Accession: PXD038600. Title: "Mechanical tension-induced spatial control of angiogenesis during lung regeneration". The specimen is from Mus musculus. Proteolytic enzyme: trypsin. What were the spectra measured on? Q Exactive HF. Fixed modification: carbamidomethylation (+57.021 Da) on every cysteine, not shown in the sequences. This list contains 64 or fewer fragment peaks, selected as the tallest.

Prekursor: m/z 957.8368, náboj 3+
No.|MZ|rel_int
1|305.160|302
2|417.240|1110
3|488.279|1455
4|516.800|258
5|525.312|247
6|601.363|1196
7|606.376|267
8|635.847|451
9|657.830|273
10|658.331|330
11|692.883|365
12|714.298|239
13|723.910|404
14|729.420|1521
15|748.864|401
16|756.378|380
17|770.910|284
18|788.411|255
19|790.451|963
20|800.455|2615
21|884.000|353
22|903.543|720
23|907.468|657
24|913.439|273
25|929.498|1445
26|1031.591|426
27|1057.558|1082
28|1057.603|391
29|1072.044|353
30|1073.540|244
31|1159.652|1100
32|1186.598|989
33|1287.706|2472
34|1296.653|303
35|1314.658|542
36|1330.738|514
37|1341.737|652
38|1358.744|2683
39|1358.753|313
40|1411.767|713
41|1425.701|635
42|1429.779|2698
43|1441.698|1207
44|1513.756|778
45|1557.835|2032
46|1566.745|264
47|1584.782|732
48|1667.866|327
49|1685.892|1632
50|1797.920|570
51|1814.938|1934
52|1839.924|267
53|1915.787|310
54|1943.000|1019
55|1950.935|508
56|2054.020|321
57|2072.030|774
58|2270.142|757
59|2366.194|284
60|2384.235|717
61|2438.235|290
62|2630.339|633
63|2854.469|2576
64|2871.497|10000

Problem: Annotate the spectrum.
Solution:
y3 +LER 417.240
y4 +A 488.279
y5 +L 601.363
y6 +Q 729.420
y7 +A 800.455
y8 +E 929.498
y9 +Q 1057.558
y10 +E 1186.598
y11 +Q 1314.658
y11^2 657.830
y13 +AQ 1513.756
y14 +A 1584.782
y23 2630.339
b7 790.451
b8 +L 903.543
b9 +Q 1031.591
b10 +Q 1159.652
b11 +Q 1287.706
b12 +A 1358.753
b13 +A 1429.779
b14 +Q 1557.835
b15 +Q 1685.892
b16 +E 1814.938
b17 +Q 1943.000
b18 +E 2072.030
b19^2 +A 1072.044
b21 +QL 2384.235
y11-H2O 1296.653
y12-NH3 1425.701
y13-NH3^2 748.864
y17-H2O 1950.935
b11-NH3^2 635.847
b13-H2O 1411.767
b14-NH3^2 770.910
b15-H2O 1667.866
b16-NH3 1797.920
b18-H2O 2054.020
b21-H2O 2366.194
b22-NH3 2438.235
precursor 2871.497
y11^2 iso1 658.331

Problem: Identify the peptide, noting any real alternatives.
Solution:
1. LQLHLGQLQQQAAQQEQEAQLALER, very strong, 99%

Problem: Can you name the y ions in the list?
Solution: y3, y4, y5, y6, y7, y8, y9, y10, y11, y13, y14 and y23.

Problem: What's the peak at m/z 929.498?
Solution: m/z 929.498 is labelled y8, which refers to the last 8 residues (EAQLALER), charge 1+.

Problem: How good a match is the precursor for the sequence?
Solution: Against the calculated m/z of 957.8406, the error is -3.9 ppm.